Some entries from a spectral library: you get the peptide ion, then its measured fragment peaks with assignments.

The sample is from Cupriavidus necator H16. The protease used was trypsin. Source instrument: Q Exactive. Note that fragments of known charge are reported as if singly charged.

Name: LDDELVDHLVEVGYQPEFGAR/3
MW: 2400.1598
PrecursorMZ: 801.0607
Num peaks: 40
101.0721 15 immonium Q
102.0561 9 immonium E
110.0724 22 immonium H
120.0818 14 immonium F
136.0767 95 immonium Y
175.1203 23 y1
183.1142 9
193.0985 19
199.1091 9 int(PE-CO)
201.1247 13 a2
227.1042 11 int(PE)
229.1200 13 b2
230.1718 33
237.1249 11
245.0786 9 int(DE)
253.0949 9 int(DH)
366.1793 8 int(DHL)
376.2779 15
450.2484 29 y4
465.2472 9 int(LVDH)
473.1906 9 b4
579.2925 8 y5
676.3441 100 y6
744.3869 30
787.3743 9 y7-NH3
804.4025 13 y7
937.4288 20 b8
967.4622 9 y8
1015.5569 10
1024.4865 24 y9
1043.5518 19
1050.5129 19 b9
1123.5573 9 y10
1149.5820 12 b10
1206.6174 14
1278.6278 11 b11
1289.6519 14
1307.6625 8
1601.9745 16
1656.8625 8
Assignment confidence: 99%

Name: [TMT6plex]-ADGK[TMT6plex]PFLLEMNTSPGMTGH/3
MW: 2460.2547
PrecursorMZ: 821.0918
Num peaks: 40
101.0721 16
110.0724 63 immonium H
120.0818 16 immonium F
136.0766 29
155.0825 17 int(PG)
156.0780 100 y1
175.1202 13
193.0986 11
195.0892 9 y2-H2O
197.1301 9
213.0997 47 y2
230.1719 52 tag ion
242.1516 32
243.1357 13 int(LE)
314.1482 26 y3
372.1540 12
376.2781 12
416.2375 28 b2
425.1837 11
599.2631 32 y6
830.5192 12 b4
935.4287 17
1046.6451 11 a6
1074.6403 26 b6
1118.5803 22
1155.5135 34
1159.7283 18 a7
1187.7240 48 b7
1268.5966 11
1300.8085 43 b8
1429.8523 70 b9
1560.8916 29 b10
1640.8199 13
1674.9354 42 b11
1757.9727 13 b12-H2O
1775.9825 18 b12
1819.0027 11
1845.0048 21 b13-H2O
1863.0190 11 b13
2017.0833 10 b15
Assignment confidence: 99%

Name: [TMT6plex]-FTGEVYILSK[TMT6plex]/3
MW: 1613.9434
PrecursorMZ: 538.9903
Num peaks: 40
102.0561 2 immonium E
119.0502 5
120.0818 5 immonium F
136.0767 100 immonium Y
167.0565 3
173.1508 3
175.1203 2
186.1250 6
186.1544 2
199.1818 4
214.1200 2
230.1718 25 tag ion
249.1613 7
299.0627 6
301.0599 5
349.2458 2 a1
376.2778 30 y1
377.2410 7 b1
445.3004 2 y2-H2O
463.3102 81 y2
478.2894 4 b2
489.3626 2
490.3209 2
535.3104 7 b3
544.2967 2
558.3840 4 y3-H2O
576.3944 60 y3
636.3580 13 a4
657.3794 2
664.3528 80 b4
689.4783 13 y4
735.4268 13 a5
751.4575 2
762.4218 2
763.4215 78 b5
852.5414 2 y5
898.4900 9 a6
926.4850 44 b6
1039.5692 5 b7
1075.5920 11
Assignment confidence: 99%